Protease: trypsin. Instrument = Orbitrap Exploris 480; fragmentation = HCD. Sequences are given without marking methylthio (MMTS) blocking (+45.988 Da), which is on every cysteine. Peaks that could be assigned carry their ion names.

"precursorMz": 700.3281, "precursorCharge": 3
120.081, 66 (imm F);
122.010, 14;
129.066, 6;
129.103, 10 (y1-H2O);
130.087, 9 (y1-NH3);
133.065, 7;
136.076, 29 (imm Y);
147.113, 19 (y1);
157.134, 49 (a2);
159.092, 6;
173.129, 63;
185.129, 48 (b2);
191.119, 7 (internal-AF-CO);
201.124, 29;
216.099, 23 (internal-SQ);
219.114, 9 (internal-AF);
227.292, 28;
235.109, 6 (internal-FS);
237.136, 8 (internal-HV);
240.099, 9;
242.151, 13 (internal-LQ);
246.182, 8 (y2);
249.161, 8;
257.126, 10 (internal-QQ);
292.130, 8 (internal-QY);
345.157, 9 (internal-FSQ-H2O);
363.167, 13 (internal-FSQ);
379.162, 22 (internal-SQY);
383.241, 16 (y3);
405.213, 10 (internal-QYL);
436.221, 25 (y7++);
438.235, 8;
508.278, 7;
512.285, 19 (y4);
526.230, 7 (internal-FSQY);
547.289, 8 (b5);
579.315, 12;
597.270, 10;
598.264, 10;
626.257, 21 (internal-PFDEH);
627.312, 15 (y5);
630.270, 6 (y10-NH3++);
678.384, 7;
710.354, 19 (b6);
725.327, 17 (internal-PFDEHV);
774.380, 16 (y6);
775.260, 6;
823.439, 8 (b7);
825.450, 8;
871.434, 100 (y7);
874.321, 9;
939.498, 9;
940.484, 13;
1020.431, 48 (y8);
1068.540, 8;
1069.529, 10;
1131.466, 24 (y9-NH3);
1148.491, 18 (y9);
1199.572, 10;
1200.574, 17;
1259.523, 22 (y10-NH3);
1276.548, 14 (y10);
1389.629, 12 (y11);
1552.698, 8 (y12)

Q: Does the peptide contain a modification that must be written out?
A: No, none.

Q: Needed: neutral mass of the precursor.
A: The value is 2097.962 Da, the product of (m/z − 1.00728) and 3.

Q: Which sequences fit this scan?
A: IAFSQYLQQCPFDEHVK (99%)

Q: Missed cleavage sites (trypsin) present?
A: Zero missed sites.

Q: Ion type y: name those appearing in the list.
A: y1, y2, y3, y4, y5, y6, y7, y8, y9, y10, y11 and y12.